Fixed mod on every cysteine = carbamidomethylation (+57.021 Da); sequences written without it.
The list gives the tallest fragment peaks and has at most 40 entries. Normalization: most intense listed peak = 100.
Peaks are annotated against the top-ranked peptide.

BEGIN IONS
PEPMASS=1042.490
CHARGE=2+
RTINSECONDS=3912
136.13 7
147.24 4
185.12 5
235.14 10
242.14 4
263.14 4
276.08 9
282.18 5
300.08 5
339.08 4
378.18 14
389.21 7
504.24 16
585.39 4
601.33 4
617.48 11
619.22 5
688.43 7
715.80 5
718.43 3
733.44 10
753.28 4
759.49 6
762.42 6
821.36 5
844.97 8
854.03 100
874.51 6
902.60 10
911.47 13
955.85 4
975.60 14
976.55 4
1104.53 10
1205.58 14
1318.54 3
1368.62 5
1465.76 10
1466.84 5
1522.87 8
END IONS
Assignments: 147.24 is y1+, 276.08 is y2+, 389.21 is y3+, 504.24 is y4+, 617.48 is y5+, 688.43 is y6+, 759.49 is y7+, 874.51 is y8+, 975.60 is y9+, 1104.53 is y10+, 1205.58 is y11+, 1465.76 is y13+, 733.44 is y13++, 1522.87 is y14+, 854.03 is y16++, 911.47 is y17++, 263.14 is b2+, 378.18 is b3+, 619.22 is b6+, 844.97 is y16-H2O++, 902.60 is y17-H2O++, 601.33 is b6-H2O+, 235.14 is a2+, 136.13 is imm Y, 976.55 is y9+ M+1, 1466.84 is y13+ M+1
Best hit: VYDPSGPYTETDAAIDLEK
Estimated probability: 99%
Mods: none | Monoisotopic mass: 2082.9633 Da | Backbone bonds with an ion: 15 of 18 | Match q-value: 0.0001 | Species: Methylorubrum extorquens

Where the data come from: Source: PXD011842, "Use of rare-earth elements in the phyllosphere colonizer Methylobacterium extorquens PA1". The biological material was derived from Methylorubrum extorquens PA1. Sample details: strain: PA1; material: bacterial cells. The proteins underwent trypsin digestion. Instrument: Orbitrap Fusion (fragmentation by HCD). MS2 resolution: low (0.5 m/z tolerance).